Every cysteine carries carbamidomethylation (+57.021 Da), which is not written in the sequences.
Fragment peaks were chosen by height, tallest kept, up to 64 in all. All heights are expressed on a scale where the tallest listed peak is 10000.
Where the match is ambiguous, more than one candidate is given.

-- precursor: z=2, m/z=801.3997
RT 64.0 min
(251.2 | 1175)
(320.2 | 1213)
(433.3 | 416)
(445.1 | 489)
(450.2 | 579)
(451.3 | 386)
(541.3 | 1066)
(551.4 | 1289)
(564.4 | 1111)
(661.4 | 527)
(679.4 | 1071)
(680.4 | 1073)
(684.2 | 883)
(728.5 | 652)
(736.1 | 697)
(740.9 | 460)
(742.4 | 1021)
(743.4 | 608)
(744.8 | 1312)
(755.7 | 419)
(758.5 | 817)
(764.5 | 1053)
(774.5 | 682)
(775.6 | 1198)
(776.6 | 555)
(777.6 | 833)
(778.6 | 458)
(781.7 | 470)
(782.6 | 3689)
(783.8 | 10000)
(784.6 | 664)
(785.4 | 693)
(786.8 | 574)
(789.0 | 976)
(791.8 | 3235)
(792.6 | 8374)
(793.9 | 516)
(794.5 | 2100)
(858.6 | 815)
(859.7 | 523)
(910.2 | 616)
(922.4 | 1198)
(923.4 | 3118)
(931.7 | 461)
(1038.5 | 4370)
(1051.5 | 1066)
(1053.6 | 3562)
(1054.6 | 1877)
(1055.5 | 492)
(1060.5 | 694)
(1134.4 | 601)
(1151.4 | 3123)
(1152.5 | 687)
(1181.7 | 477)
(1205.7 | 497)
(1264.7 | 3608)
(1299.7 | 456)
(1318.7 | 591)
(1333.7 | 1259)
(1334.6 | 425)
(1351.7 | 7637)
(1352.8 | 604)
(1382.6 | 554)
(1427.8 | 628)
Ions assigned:
y3	450.2
y4	551.4
y5	680.4
y7	923.4
y8	1038.5
y9	1151.4
y10	1264.7
y11	1351.7
y12²⁺	744.8
b2	251.2
b4	451.3
b5	564.4
b6	679.4
b8	922.4
b9	1051.5
b11	1299.7
b12	1427.8
y11-H2O	1333.7
b3-H2O	320.2
b6-H2O	661.4
b7-H2O	775.6
parent-H2O²⁺	792.6
b7-H2O iso1	776.6
y11 iso1	1352.8
Sequence: LHSLLDNEETFQR
Estimated probability: 0.99
Other possibilities: none
Backbone bonds with an ion: 11 of 12; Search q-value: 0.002; Source protein: Presequence protease, mitochondrial (CYM1, P32898); Protein positions: 723-735

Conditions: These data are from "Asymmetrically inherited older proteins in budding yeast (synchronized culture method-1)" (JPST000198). Taxon: Saccharomyces cerevisiae. Recorded for this sample: material: daughter cells; treatment: alpha-factor synchronization; time: one cell cycle after G1 release; fraction: fraction 6. Protein digestion was performed with trypsin. Data were collected on LTQ Orbitrap. Fragment masses are of low resolution, good to about 0.5 m/z.